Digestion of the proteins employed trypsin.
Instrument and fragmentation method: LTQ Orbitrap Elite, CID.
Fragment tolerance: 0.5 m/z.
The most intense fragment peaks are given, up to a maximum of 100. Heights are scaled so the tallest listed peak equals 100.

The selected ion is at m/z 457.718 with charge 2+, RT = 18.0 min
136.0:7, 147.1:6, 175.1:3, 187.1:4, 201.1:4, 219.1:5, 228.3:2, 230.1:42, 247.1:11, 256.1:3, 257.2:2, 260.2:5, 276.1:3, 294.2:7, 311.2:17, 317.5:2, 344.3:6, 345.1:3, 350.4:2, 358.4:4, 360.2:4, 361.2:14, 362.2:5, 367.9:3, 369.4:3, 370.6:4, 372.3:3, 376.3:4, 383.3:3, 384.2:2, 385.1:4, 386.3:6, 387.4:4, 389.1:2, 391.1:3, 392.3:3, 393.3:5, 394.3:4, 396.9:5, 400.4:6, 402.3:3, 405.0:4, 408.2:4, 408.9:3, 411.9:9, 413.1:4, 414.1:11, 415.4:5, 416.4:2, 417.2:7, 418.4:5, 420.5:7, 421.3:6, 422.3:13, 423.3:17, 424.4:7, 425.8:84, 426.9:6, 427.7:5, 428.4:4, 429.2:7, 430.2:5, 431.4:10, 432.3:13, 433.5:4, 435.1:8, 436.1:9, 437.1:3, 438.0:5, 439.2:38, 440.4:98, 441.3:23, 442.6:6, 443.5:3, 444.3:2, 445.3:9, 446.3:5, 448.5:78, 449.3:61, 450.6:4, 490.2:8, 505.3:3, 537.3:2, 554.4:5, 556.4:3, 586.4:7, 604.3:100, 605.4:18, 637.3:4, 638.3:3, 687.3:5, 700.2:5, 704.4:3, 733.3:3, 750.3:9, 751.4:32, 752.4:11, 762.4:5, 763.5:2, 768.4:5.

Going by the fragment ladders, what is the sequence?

With a charge of 2+, the precursor at m/z 457.718 amounts to 913.421 Da as a neutral molecule.

From a start of water plus a proton (19.018), the y ions read from the C-terminal end:
y1 147.1: +128.1 = K/Q
y2 260.2: +113.1 = L/I
y3 361.2: +101.0 = T
y4 490.2: +129.0 = E
y5 604.3: +114.1 = N
y6 751.4: +147.1 = perhaps F, or M(+15.99)
Difference between MH+ and the last y ion: 163.0 = Y

b series from the N-terminal end, starting value H+ (1.007):
b2 311.2: +310.2 = a gap, perhaps F + Y, or M(+15.99) + Y
b ion 768.4: +457.2 = a gap (residues unknown)
Taking water and the last b ion from MH+ leaves 128.0 = K/Q

Combined: Y<gap 147.1>NETL(K/Q). These steps give only the mass of each gap. Mass does not tell L from I, so L stands for either.

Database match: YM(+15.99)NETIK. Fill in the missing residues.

M(+15.99) weighs 147.035, for the gap of 147.1.
Whole peptide: calculated 913.422 Da, measured 913.421.

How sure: firm
Marked peaks:
* 147.1 = y1
* 260.2 = y2
* 311.2 = b2
* 344.3 = y3-NH3
* 361.2 = y3
* 408.2 = b3-NH3
* 448.5 = prec-H2O++
* 490.2 = y4
* 604.3 = y5
* 605.4 = y5 isotope
* 733.3 = y6-H2O
* 750.3 = b6-H2O
* 751.4 = y6
* 752.4 = y6 isotope
* 768.4 = b6